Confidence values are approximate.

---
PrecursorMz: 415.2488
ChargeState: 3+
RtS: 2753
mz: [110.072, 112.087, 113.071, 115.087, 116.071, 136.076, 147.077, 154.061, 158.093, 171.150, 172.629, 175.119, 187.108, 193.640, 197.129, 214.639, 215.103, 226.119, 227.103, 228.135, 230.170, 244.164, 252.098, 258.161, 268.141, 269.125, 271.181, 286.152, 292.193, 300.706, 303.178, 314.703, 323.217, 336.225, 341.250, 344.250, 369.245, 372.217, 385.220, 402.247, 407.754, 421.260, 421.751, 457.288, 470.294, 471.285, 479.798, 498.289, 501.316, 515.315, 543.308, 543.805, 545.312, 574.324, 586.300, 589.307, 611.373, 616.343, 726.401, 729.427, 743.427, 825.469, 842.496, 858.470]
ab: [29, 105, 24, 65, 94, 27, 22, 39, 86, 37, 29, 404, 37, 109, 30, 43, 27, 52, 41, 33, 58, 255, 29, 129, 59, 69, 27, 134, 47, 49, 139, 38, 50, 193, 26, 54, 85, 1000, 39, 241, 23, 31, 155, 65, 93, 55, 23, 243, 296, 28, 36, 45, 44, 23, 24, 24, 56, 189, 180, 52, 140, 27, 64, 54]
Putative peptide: (+229.16)-REIDVVQR
Reliability: 0.99
Theoretical neutral mass: 1242.7247 Da; Precursor error: -0.1 ppm; Protein: DEAD box protein 21E2 (Dbp21E2, Q9VPT3); Organism: Drosophila melanogaster; Order not shown by the fragments: none
Peak annotations: 112.087 imm(R-NH3), 158.093 y1-NH3, 175.119 y1, 187.108 internal-DV-CO, 193.640 b1 2+, 215.103 internal-DV, 228.135 internal-VQ, 230.170 intact tag, 258.161 b2 2+, 286.152 y2-NH3, 303.178 y2, 314.703 b3 2+, 372.217 b4 2+, 385.220 y3-NH3, 402.247 y3, 421.751 b5 2+, 471.285 b6 2+, 498.289 b2-NH3, 501.316 y4, 515.315 b2, 611.373 b3-NH3, 616.343 y5, 726.401 b4-NH3, 729.427 y6, 743.427 b4, 825.469 b5-NH3, 842.496 b5, 858.470 y7

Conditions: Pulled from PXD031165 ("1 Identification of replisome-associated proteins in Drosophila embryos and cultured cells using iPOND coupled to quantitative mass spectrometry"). Biological source: Drosophila melanogaster. The sample: extract: iPOND streptavidin pull-down of EdU-labelled nascent chromatin; multiplexed conditions: EdU pulse and thymidine chase replicates. Proteins were digested with trypsin. Fragmentation technique: HCD.